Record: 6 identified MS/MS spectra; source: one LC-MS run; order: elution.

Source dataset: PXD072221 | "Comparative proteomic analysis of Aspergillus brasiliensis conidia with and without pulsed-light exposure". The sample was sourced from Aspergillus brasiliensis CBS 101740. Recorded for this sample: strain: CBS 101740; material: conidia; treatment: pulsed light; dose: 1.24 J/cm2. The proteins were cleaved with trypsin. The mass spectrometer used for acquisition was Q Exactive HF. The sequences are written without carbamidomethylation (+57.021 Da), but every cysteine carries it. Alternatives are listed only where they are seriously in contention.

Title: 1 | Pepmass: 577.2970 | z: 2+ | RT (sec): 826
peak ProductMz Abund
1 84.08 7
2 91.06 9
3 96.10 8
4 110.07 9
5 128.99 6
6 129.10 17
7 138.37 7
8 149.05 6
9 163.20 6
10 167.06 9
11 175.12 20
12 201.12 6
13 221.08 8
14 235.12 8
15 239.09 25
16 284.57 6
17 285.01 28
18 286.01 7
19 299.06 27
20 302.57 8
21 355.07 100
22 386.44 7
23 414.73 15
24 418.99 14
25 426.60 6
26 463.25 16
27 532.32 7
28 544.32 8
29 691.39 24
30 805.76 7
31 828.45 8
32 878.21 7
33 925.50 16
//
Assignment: NNPHFQQLR, probability 99%
Matched intensity: 25% | Cleavages seen: 5 of 8 | Neutral mass: 1152.579 Da
Annotated peaks: y1 +R at 175.12, y4 +QQL at 544.32, y5 +F at 691.39, y6 +H at 828.45, y6²⁺ at 414.73, y7 +P at 925.50, y7²⁺ at 463.25, Imm-H at 110.07

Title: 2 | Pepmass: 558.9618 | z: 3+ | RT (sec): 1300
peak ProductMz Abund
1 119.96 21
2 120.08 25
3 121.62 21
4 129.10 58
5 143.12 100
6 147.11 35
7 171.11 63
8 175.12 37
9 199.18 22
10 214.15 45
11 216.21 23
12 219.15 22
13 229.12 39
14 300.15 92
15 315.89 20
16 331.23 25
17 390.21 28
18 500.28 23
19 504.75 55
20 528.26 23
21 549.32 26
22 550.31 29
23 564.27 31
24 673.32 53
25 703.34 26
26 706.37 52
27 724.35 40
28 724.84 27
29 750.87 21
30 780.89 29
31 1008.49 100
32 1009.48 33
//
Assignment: AVVFIHPTHPADTNR, probability 99%
Matched intensity: 46% | Cleavages seen: 7 of 14 | Neutral mass: 1673.864 Da
Annotated peaks: y1 +R at 175.12, y3 +TN at 390.21, y6 +PAD at 673.32, y9 +PTH at 1008.49, y9²⁺ at 504.75, y12²⁺ +FIH at 703.34, b2 +AV at 171.11, b10²⁺ at 550.31, b14²⁺ at 750.87, y10-H2O²⁺ at 564.27, a2 at 143.12, Imm-F at 120.08

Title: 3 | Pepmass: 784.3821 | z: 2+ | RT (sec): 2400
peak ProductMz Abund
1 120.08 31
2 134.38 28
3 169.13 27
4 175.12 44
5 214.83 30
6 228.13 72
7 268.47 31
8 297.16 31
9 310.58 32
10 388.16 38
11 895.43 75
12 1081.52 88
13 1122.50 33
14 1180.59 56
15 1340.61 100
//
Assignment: VQCVSVNEGSFVSR, probability 90%
Matched intensity: 70% | Cleavages seen: 5 of 13 | Neutral mass: 1566.750 Da
Annotated peaks: y1 +R at 175.12, y8 at 895.43, y10 +SV at 1081.52, y11 +V at 1180.59, y12 +C at 1340.61, b2 +VQ at 228.13, b3 +C at 388.16, Imm-F at 120.08

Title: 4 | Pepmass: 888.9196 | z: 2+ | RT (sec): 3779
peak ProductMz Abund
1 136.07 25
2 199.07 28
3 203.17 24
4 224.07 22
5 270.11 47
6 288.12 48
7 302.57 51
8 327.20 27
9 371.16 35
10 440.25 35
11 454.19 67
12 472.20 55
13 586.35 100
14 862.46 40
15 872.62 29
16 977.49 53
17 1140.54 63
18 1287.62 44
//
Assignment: [Acetyl]-SSATTFYDFEPVDKK, probability 90%
Matched intensity: 72% | Cleavages seen: 6 of 14 | Neutral mass: 1775.825 Da
Annotated peaks: y5 at 586.35, y7 +FE at 862.46, y8 +D at 977.49, y9 +Y at 1140.54, y10 +F at 1287.62, b3 +[Acetyl]-SSA at 288.12, b2-H2O at 199.07, b3-H2O at 270.11, b4-H2O at 371.16, b5-H2O at 472.20, internal PVDK at 440.25, Imm-Y at 136.07

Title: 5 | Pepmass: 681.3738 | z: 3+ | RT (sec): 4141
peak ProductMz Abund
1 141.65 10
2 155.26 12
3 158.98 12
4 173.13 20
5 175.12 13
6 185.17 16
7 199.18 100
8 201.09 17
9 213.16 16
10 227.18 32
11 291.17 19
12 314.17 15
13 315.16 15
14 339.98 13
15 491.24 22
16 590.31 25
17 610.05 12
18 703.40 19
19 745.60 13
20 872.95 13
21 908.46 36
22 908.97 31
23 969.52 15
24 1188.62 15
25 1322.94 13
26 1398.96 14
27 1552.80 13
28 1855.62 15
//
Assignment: LIAELEGKDIQELVAEGSK, probability 90%
Matched intensity: 64% | Cleavages seen: 8 of 18 | Neutral mass: 2041.100 Da
Annotated peaks: y3 +GSK at 291.17, y5 +AE at 491.24, y6 +V at 590.31, y7 +L at 703.40, y11 at 1188.62, y16²⁺ at 872.95, y17²⁺ +A at 908.46, b2 +LI at 227.18, b9 at 969.52, a2 at 199.18, internal LV-CO at 185.17, internal AE at 201.09, internal LV at 213.16, internal IAE at 314.17

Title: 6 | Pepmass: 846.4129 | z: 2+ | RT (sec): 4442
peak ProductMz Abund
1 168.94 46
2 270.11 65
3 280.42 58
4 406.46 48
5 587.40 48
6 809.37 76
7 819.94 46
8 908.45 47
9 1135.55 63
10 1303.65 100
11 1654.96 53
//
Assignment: [Acetyl]-ASSTPANIVSDSELMK, probability 90%
Matched intensity: 54% | Cleavages seen: 4 of 15 | Neutral mass: 1690.811 Da
Annotated peaks: y7 at 809.37, y8 +V at 908.45, y10 +NI at 1135.55, y12 +PA at 1303.65, b3-H2O at 270.11